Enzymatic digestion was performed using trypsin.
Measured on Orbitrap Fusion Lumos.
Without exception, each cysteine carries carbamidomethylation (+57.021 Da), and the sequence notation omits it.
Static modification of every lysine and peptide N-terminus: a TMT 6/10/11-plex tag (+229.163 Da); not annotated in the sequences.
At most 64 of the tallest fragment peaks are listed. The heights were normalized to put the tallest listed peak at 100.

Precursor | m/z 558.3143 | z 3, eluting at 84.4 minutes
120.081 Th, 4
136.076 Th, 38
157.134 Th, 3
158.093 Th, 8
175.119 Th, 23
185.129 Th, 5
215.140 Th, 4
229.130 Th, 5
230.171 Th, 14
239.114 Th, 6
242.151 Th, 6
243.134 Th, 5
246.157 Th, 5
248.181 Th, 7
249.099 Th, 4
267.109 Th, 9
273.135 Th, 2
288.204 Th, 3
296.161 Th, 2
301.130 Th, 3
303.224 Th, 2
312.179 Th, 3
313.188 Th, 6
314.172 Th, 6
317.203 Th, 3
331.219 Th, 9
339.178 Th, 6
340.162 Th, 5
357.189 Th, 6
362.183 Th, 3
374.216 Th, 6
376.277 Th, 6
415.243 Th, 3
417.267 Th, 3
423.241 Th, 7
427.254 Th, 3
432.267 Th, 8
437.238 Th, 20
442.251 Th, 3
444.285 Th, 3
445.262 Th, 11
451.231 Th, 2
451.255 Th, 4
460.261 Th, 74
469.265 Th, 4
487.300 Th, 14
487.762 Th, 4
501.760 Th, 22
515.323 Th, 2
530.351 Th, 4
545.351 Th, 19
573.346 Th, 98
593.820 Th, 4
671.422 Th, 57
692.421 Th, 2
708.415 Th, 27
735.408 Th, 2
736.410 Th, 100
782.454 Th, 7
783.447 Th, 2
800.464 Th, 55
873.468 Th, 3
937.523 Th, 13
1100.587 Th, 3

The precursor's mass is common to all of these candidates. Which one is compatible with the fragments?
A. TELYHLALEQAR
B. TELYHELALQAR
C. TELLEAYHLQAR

The answer is B, TELYHELALQAR. Counting the matched b and y ions gives 13 for A, 17 for B and 9 for C.

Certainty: 99%
What each peak is: {"736.410": "b4", "573.346": "b3", "460.261": "b2", "671.422": "y6", "800.464": "y7", "136.076": "imm. Y", "708.415": "a4", "175.119": "y1", "501.760": "b6(2+)", "437.238": "b5(2+)", "545.351": "a3", "487.300": "y4", "230.171": "tag ion", "937.523": "y8", "267.109": "int(HE)", "331.219": "b1", "158.093": "y1-NH3", "432.267": "a2", "782.454": "y7-H2O", "357.189": "y3-NH3", "374.216": "y3", "314.172": "int(ELA)", "313.188": "int(ALQ)", "242.151": "int(LQ)", "239.114": "int(HE-CO)", "185.129": "int(LA)", "246.157": "y2", "229.130": "y2-NH3", "243.134": "int(EL)", "469.265": "y8(2+)", "249.099": "int(HE-H2O)", "215.140": "int(EL-CO)", "593.820": "b8(2+)", "1100.587": "y9", "157.134": "int(LA-CO)", "873.468": "b5", "301.130": "int(YH)", "427.254": "int(ELAL)", "442.251": "b2-H2O", "451.231": "int(HELA)", "303.224": "a1", "273.135": "int(YH-CO)", "296.161": "int(ELA-H2O)"}